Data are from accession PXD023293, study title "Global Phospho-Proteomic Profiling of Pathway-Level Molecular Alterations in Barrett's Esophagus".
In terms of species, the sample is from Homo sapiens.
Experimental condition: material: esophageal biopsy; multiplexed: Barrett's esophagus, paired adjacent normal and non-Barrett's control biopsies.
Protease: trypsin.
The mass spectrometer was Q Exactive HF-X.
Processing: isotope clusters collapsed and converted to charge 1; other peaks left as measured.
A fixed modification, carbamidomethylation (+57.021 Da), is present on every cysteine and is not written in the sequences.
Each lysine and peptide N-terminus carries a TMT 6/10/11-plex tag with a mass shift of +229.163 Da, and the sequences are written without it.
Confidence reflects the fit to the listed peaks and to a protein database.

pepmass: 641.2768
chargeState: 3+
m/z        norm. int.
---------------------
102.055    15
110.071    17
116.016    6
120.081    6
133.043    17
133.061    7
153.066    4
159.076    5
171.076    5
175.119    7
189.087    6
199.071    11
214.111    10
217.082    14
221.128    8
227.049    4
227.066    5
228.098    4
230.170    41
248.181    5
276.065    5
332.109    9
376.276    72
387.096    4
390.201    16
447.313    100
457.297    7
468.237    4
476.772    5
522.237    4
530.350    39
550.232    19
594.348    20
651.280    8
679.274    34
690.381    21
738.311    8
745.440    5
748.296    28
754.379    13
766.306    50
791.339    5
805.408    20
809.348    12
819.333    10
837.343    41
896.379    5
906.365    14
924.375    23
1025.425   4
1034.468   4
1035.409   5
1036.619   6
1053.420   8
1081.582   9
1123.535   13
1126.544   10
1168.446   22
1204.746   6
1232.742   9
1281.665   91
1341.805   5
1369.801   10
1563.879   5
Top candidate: CCESASEDCM[Oxidation]AK [very strong]
Monoisotopic mass: 1920.8092 Da
Precursor mass error: -0.3 ppm
Explained intensity: 72%
Observed mass: 1920.809 Da
Labelled peaks: 376.276 = y1, 447.313 = y2, 594.348 = y3, 754.379 = y4, 390.201 = b1, 550.232 = b2, 679.274 = b3, 766.306 = b4, 837.343 = b5, 924.375 = b6, 1053.420 = b7, 1168.446 = b8, 530.350 = y3-CH4SO, 690.381 = y4-CH4SO, 805.408 = y5-CH4SO, 748.296 = b4-H2O, 819.333 = b5-H2O, 906.365 = b6-H2O, 1035.409 = b7-H2O, 522.237 = a2, 651.280 = a3, 738.311 = a4, 809.348 = a5, 896.379 = a6, 1025.425 = a7, 159.076 = int(SA), 189.087 = int(ES-CO), 199.071 = int(ES-H2O), 217.082 = int(ES), 276.065 = int(DC), 332.109 = int(SED), 102.055 = immonium E, 133.043 = immonium C(cam), 230.170 = tag ion